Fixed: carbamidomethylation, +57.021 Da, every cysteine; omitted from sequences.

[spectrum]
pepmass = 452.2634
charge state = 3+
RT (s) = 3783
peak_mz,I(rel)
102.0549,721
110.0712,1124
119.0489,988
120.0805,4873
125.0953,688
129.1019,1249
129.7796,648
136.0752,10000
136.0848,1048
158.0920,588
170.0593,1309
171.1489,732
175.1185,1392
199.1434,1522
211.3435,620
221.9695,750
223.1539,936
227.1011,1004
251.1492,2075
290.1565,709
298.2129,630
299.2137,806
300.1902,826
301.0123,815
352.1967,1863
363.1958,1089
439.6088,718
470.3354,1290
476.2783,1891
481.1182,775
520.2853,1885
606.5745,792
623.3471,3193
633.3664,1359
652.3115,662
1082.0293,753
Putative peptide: HLTPAIVFLTSR
Chance of being right: 99%
Modifications: none
Calculated mass: 1353.7769 Da
Matched intensity: 43%
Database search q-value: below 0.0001
Protein: Putative Helicase (C-terminal) (NITMOv2_2415, A0A0K2GCZ6)
Location: 18-29
Order taken from the database: H1-L2, P4-A5, T10-S11
Fragment assignments: [(110.07, "imm H"), (120.08, "imm F"), (158.09, "y1-NH3"), (175.12, "y1"), (223.15, "a2"), (251.15, "b2"), (352.20, "b3"), (363.20, "y3"), (476.28, "y4"), (520.29, "b5"), (623.35, "y5"), (633.37, "b6")]

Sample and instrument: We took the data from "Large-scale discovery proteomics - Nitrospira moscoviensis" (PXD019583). Organism: Nitrospira moscoviensis. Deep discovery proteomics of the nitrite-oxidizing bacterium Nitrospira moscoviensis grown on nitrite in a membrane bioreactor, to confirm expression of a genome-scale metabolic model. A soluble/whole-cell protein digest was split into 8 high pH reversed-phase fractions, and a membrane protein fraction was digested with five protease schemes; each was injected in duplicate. Recorded for this sample: run type: fraction series; strain: M-1; genome: NZ_CP011801.1; material: cells; medium: NOB mineral salts medium with nitrite; setting: membrane bioreactor, steady state; extract: soluble protein fraction, high pH reversed-phase fractionated; fraction: high pH fraction 8. Digested with trypsin. Measurements were performed with Q Exactive as the instrument.